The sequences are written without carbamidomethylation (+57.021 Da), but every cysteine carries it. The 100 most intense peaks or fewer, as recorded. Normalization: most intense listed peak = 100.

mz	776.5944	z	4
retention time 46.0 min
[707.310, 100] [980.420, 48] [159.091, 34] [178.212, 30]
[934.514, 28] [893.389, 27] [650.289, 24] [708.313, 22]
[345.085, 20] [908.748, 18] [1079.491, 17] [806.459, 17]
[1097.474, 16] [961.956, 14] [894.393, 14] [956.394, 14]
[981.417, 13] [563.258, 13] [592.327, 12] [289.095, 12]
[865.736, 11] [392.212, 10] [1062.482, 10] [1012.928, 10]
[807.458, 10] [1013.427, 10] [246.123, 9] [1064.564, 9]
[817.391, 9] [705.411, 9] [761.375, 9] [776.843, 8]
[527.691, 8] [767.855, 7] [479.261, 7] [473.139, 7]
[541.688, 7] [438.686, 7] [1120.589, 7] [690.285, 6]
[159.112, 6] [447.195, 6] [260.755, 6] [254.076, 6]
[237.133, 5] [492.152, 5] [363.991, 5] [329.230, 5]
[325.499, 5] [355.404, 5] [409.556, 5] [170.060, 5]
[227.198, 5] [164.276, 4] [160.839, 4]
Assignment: DSCQGDSGGPVVCSGKLQGIVSWGSGCAQK, carrying a sodium ion in place of a proton (+21.982 Da) at an undetermined site (confidence 40%); something unlisted (confidence 60%)
Peak identities: y5 (563.258), y6 (650.289), y7 (707.310), y8 (893.389), y8^2+ (447.195), y9 (980.420), y10 (1079.491), y18^2+ (961.956), b19^2+ (956.394), b20^2+ (1012.928), b21^2+ (1062.482), y7-NH3 (690.285), y8-NH3^2+ (438.686), b22-NH3^2+ (1097.474), CQ internal (289.095), imm. W (159.091), y7 13C (708.313), y8 13C (894.393), y9 13C (981.417), b20^2+ 13C (1013.427)

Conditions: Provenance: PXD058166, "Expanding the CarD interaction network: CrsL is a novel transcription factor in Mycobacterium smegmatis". The sample under study is from Mycolicibacterium smegmatis. Experimental condition: material: cells; genotype: ApeB-FLAG; treatment: anhydrotetracycline induction; dose: 10 ng/mL anhydrotetracycline; time: stationary phase (24 h); medium: Middlebrook 7H9 with 0.2% glycerol and 0.05% Tween 80; extract: anti-FLAG immunoprecipitation eluate. Peptides were generated by digestion with trypsin. The measurements used Orbitrap Fusion Lumos as the mass spectrometer and HCD for fragmentation.